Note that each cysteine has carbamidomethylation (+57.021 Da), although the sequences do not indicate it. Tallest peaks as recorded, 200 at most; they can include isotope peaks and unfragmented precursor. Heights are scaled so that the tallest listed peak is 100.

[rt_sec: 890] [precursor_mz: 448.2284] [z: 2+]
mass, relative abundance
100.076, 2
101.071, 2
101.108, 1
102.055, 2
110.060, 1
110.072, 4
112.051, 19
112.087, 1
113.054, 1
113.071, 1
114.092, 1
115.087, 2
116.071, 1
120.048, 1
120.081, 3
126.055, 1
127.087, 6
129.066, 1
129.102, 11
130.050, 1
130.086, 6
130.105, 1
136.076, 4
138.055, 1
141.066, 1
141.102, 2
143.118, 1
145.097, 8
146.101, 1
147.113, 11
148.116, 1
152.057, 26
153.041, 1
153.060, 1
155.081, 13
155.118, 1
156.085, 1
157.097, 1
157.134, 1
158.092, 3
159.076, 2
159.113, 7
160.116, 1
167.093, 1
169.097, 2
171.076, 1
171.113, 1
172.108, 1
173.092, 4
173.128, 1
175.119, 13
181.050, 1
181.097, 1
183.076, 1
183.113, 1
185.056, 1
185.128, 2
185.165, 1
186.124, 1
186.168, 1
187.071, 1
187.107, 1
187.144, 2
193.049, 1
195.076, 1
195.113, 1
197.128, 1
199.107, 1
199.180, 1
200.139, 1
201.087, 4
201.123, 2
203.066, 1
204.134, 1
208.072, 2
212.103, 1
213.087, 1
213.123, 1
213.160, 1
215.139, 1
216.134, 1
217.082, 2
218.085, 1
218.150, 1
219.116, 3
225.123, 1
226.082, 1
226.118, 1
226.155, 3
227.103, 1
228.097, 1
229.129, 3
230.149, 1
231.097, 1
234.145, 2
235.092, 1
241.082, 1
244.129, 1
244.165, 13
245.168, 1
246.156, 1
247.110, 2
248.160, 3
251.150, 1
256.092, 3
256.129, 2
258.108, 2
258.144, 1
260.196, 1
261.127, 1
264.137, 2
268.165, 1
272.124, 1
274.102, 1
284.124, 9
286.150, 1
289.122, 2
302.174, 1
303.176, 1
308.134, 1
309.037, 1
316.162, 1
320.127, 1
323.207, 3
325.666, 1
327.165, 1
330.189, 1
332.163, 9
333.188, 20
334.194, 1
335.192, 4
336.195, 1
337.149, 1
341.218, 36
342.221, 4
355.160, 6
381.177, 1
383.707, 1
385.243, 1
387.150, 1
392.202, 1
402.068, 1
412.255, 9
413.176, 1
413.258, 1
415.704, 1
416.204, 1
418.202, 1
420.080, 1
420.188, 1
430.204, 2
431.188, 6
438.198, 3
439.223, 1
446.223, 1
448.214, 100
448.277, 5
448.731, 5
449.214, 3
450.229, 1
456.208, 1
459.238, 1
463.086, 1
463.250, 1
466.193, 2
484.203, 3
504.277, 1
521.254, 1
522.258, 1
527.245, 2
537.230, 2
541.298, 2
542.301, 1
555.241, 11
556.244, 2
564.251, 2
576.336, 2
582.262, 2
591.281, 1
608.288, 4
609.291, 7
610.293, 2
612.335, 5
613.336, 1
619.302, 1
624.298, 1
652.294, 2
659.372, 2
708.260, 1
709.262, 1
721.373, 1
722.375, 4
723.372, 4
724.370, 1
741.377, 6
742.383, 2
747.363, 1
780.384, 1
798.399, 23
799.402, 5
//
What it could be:
#1 PGEAEAPPK, near certain
Modified residues: none
Molecular formula: C39H62N10O14
Calculated mass: 894.4447 Da
Error: -2.7 ppm
Cleavages seen: 8 of 8
From protein: BAG family molecular chaperone regulator 3 (BAG3, O95817)
Organism: Homo sapiens
Identified fragments: 101.108 imm K, 102.055 imm E, 127.087 a2+, 129.102 y1-H2O+, 130.086 y1-NH3+, 130.105 y1-H2O+ isotope, 147.113 y1+, 148.116 y1+ isotope, 155.081 b2+, 156.085 b2+ isotope, 226.155 y2-H2O+, 244.165 y2+, 245.168 y2+ isotope, 256.129 a3+, 258.108 GEA internal, 272.124 AEA internal, 284.124 b3+, 323.207 y3-H2O+, 327.165 a4+, 337.149 b4-H2O+, 341.218 y3+, 342.221 y3+ isotope, 355.160 b4+, 387.150 GEAE internal, 412.255 y4+, 413.258 y4+ isotope, 439.223 prec-H2O++, 456.208 a5+, 466.193 b5-H2O+, 484.203 b5+, 527.245 a6+, 537.230 b6-H2O+, 541.298 y5+, 542.301 y5+ isotope, 555.241 b6+, 556.244 b6+ isotope, 612.335 y6+, 613.336 y6+ isotope, 624.298 a7+, 652.294 b7+, 741.377 y7+, 742.383 y7+ isotope, 780.384 y8-H2O+, 798.399 y8+, 799.402 y8+ isotope

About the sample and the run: The origin of the sample is Homo sapiens. Conditions of this sample: material: saliva; clinical group: healthy; fraction: 6. Enzyme used for proteolysis: trypsin. Spectra were acquired by HCD fragmentation.